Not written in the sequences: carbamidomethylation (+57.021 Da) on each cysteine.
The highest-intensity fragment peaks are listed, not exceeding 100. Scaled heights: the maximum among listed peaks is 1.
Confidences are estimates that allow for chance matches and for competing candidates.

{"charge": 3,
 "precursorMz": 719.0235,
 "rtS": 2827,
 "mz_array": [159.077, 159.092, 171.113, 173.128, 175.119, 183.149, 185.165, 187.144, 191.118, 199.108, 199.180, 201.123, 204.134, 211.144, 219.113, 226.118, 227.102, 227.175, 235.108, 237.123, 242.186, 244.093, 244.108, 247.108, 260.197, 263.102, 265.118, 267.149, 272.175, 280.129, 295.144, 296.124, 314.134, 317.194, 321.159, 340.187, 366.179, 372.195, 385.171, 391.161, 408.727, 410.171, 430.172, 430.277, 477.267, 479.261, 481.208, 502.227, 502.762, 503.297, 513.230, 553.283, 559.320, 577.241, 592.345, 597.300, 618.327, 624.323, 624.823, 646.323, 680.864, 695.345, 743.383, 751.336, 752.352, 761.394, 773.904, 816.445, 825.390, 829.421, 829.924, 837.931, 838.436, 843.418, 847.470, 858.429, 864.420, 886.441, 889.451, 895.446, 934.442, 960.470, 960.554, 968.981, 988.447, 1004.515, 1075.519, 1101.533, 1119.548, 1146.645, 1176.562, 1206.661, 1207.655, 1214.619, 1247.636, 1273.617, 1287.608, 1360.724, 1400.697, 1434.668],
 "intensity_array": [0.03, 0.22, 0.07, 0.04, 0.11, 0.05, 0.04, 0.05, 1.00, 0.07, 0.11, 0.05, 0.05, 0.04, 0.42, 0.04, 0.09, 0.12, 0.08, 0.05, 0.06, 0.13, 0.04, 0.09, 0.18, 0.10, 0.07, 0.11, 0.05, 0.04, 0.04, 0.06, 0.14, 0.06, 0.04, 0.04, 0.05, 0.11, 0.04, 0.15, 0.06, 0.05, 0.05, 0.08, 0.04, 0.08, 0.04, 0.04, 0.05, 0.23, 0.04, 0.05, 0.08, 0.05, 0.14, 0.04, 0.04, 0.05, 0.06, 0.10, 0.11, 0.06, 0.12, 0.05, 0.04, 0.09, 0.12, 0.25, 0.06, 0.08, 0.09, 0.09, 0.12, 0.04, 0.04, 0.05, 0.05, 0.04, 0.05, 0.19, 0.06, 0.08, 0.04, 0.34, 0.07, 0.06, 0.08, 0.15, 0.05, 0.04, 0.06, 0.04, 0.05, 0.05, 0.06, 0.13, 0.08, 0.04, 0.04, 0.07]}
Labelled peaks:
191.118  a2
219.113  b2
968.981  y15++
503.297  y4
159.092  W immonium
895.446  y14++
260.197  y2
1101.533  y9-H2O
391.161  int(FDQ)
244.093  int(DQ)
773.904  y12++
838.436  y13++ isotope
267.149  int(FF-CO)
680.864  y11++
646.323  y15+++
263.102  int(FD)
829.924  y13-NH3++ isotope
837.931  y13++
960.470  y15-NH3++
829.421  y13-NH3++
235.108  int(FD-CO)
1004.515  y8
695.345  y16+++
242.186  y2-H2O
1247.636  y10
624.823  y10++ isotope
624.323  y10++
577.241  int(FDQW)
1119.548  y9
430.172  int(DQW)
410.171  int(FFD)
366.179  b3
502.762  y8++
244.108  int(GW)
618.327  y5
481.208  b4
1360.724  y11
886.441  y14-H2O++
295.144  int(FF)
502.227  int(DRTE)
597.300  y14+++
Ranking: {"AFFDQWIKDRTEDGWLK": "near certain"}
Chemical formula: C101H143N25O28; Calculated monoisotopic mass: 2154.0534 Da; Precursor mass error: -2.2 ppm; Taxon: Aliivibrio salmonicida; Observed mass: 2154.049 Da; Stretches of unproven order: R10-E12, G14-W15, L16-K17

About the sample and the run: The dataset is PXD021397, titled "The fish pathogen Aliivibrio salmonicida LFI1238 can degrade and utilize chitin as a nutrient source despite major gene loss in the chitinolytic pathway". Source organism: Aliivibrio salmonicida LFI1238. Sample details: strain: LFI1238; medium: minimal medium with 1% beta-chitin as sole carbon source; time: mid-exponential phase. Proteolysis: trypsin. Instrument = Q Exactive; fragmentation = HCD.